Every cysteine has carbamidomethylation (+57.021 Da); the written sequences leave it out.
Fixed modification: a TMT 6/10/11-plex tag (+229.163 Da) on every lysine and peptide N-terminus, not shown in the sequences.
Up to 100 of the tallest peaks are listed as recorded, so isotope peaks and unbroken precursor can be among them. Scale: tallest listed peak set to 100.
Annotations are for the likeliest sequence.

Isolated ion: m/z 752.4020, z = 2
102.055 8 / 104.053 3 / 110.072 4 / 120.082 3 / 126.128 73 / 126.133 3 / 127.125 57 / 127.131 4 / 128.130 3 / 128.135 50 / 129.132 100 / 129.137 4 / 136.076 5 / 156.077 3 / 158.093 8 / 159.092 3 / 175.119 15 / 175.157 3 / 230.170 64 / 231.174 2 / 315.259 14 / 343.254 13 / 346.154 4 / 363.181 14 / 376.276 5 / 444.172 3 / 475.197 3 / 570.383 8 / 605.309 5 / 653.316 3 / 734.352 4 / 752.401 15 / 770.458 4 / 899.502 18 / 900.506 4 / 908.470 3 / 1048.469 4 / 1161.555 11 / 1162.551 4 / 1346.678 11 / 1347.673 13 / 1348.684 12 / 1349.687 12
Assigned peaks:
y1 +R 175.119
y3 +GM 363.181
y5 +IE 605.309
y6 +E 734.352
y9 +NAE 1048.469
y10 +L 1161.555
b1 +I 343.254
b3 +LN 570.383
b5 +AE 770.458
b6 +E 899.502
y1-NH3 158.093
y3-NH3 346.154
y4-NH3 475.197
a1 315.259
precursor 2+ 752.401
int. NAEE 444.172
immonium E 102.055
immonium M 104.053
intact tag 230.170
tag reporter 126.128
tag reporter 126.133
tag reporter 127.125
tag reporter 127.131
tag reporter 128.130
tag reporter 128.135
tag reporter 129.132
tag reporter 129.137
intact tag iso1 231.174
b6 iso1 900.506
y10 iso1 1162.551
Call: ILNAEEIEGMR
Match probability: 99%
Runners-up: none
Calculated mass: 1502.7966 Da; Error: -4.7 ppm; Intensity explained: 87%; Protein match: Methionine aminopeptidase 1 (metap1, Q4QRK0)

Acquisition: This sample is of Danio rerio origin. Zebrafish were exposed for 21 days to the aromatase inhibitor fadrozole at 0, 0.1, 1 and 10 µg/L in a fish short-term reproduction assay to link aromatase inhibition with reproductive effects. Liver and gonad proteomes of each sex were quantified by TMT-6plex, with the dose groups and replicates pooled into one multiplexed run per tissue. Experimental condition: material: testis; time: 21 days exposure. The proteins were cleaved with trypsin. The instrument used was Q Exactive.